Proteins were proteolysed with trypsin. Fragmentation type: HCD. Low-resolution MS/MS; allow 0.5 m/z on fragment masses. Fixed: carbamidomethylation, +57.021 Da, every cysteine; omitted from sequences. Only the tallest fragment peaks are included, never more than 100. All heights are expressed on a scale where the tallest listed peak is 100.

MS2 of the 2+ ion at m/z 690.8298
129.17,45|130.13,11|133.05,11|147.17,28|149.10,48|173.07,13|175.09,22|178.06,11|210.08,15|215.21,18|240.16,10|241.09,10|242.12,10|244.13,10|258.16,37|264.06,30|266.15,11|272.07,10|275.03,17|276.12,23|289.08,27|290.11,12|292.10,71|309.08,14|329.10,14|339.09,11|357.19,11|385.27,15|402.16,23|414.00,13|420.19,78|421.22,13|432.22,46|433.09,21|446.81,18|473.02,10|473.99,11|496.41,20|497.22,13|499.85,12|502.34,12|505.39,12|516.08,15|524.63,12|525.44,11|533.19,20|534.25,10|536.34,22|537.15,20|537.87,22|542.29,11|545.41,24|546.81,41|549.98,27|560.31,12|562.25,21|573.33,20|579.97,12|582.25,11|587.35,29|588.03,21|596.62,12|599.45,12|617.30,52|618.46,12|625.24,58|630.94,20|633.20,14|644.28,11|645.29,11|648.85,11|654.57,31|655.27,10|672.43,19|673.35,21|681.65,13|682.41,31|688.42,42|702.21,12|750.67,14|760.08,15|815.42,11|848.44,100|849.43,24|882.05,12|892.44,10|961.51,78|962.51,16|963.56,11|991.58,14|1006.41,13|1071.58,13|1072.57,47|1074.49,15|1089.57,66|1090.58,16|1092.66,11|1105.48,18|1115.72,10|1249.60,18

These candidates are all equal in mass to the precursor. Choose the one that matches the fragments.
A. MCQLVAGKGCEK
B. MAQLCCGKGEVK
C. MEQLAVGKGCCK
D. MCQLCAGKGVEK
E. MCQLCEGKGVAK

Choice D (MCQLCAGKGVEK).

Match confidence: 99%
Labelled peaks:
ion	m/z
y1+	147.17
y2+	276.12
y4+	432.22
y5+	560.31
y6+	617.30
y7+	688.42
y8+	848.44
y9+	961.51
y10+	1089.57
y10++	545.41
y11+	1249.60
y11++	625.24
b2+	292.10
b3+	420.19
b4+	533.19
b9+	1006.41
b10+	1105.48
y1-H2O+	129.17
y2-H2O+	258.16
y3-H2O+	357.19
y5-H2O+	542.29
y10-H2O+	1071.58
y10-NH3+	1072.57
b3-H2O+	402.16
a2+	264.06
b3+ M+1	421.22
y6+ M+1	618.46
y8+ M+1	849.43
y9+ M+1	962.51
y10+ M+1	1090.58